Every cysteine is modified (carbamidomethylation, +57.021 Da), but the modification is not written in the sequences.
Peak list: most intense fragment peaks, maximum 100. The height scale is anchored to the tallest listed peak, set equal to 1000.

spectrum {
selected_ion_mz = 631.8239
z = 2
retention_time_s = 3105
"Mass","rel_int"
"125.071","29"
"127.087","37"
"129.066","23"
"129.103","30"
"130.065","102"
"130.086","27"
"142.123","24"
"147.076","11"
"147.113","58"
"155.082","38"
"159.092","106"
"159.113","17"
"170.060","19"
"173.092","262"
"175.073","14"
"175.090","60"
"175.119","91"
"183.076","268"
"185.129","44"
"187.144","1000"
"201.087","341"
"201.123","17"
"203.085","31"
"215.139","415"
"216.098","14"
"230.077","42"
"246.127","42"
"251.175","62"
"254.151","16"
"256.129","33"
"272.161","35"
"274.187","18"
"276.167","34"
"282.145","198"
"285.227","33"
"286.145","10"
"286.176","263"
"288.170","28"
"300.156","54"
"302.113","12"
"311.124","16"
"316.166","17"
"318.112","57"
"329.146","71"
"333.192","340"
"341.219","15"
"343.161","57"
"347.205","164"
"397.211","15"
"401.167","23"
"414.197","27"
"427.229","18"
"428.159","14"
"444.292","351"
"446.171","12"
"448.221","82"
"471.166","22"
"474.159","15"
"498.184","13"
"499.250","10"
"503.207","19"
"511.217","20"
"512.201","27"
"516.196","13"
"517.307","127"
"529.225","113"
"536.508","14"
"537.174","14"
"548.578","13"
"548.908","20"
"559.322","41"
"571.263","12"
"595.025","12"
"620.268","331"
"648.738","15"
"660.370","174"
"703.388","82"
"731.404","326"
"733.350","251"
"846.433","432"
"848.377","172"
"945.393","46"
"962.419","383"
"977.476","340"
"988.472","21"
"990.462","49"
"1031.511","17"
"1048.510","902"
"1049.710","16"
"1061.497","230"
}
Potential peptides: {"TIAMDATDGLVR": "confident, 99%"}
Modified residues: none; Precursor mass error: -0.3 ppm; Explained intensity: 51%; Cleavages seen: 9 of 11; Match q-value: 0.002; Measured neutral mass: 1261.633 Da
Fragment assignments: 175.119 [y1]; 274.187 [y2]; 444.292 [y4]; 559.322 [y5]; 660.370 [y6]; 731.404 [y7]; 846.433 [y8]; 977.476 [y9]; 1048.510 [y10]; 215.139 [b2]; 286.176 [b3]; 187.144 [a2]; 155.082 [internal AT-H2O]; 173.092 [internal AT]; 175.090 [internal AM-CO]; 185.129 [internal IA]; 203.085 [internal AM]; 318.112 [internal AMD]

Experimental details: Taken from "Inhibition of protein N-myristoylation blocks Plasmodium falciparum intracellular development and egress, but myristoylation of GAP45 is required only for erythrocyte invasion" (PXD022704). Organism: Plasmodium falciparum 3D7. Recorded for this sample: strain: 3D7; material: schizont-stage parasites (saponin-lysed infected erythrocytes); treatment: vehicle (DMSO); time: 11 hours labelling, 34 to 45 hours post-invasion; medium: RPMI 1640 with Albumax II; extract: YnMyr-labelled proteins, neutravidin enriched. Proteins were digested with trypsin. Note that the instrument was Q Exactive.